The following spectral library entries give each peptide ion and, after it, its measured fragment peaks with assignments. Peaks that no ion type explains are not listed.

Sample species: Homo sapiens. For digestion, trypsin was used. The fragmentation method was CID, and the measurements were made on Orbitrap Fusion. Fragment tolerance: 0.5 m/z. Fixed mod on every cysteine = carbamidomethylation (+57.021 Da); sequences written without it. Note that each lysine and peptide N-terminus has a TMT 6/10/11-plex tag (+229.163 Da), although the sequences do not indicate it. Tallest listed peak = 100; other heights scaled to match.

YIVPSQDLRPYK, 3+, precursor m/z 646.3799
<peaks>
376.22   6 "y1+"
393.22   5 "b1+"
453.31   100 "y5++"
506.26   5 "b2+"
605.30   15 "b3+"
606.48   5 "b3+ iso1"
636.31   19 "y3+"
637.22   5 "y3+ iso1"
640.31   10 "parent-H2O+++"
651.42   3 "b9++"
666.90   11 "y9++"
716.54   7 "y10++"
1032.49   35 "b7+"
1033.54   10 "b7+ iso1"
1332.74   3 "y9+"
</peaks>
Conf.: confident, 99%